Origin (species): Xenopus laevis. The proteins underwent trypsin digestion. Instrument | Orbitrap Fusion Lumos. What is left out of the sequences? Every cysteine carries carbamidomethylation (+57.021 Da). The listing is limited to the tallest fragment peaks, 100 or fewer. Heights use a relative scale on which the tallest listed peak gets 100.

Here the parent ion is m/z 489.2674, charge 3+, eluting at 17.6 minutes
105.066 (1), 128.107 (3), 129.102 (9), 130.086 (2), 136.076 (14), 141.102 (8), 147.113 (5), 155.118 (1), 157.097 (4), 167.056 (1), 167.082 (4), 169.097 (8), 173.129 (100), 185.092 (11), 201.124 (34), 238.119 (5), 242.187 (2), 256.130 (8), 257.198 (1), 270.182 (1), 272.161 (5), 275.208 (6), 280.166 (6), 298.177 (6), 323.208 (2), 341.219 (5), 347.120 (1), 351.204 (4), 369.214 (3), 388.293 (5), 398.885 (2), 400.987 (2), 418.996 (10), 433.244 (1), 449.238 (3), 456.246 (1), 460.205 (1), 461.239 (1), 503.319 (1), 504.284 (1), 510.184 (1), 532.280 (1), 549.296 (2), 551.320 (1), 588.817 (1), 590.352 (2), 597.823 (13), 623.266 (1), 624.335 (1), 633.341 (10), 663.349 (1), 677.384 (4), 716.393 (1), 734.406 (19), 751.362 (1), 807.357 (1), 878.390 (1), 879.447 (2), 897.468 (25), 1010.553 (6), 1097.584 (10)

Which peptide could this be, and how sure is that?
SIAPSIYGSSDIKK 99%

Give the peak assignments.
147.113 y1, 275.208 y2, 388.293 y3, 503.319 y4, 590.352 y5, 677.384 y6, 734.406 y7, 897.468 y8, 449.238 y8²⁺, 1010.553 y9, 1097.584 y10, 549.296 y10²⁺, 597.823 y11²⁺, 398.885 y11³⁺, 633.341 y12²⁺, 201.124 b2, 272.161 b3, 369.214 b4, 456.246 b5, 129.102 y1-H2O, 130.086 y1-NH3, 257.198 y2-H2O, 716.393 y7-H2O, 588.817 y11-H2O²⁺, 624.335 y12-H2O²⁺, 351.204 b4-H2O, 551.320 b6-H2O, 173.129 a2, 341.219 a4, 141.102 internal AP-CO, 157.097 internal PS-CO, 167.082 internal PS-H2O, 169.097 internal AP, 185.092 internal PS, 238.119 internal APS-H2O, 242.187 internal IK, 256.130 internal APS, 280.166 internal PSI-H2O, 298.177 internal PSI, 347.120 internal GSSD, 461.239 internal PSIY, 136.076 Y immonium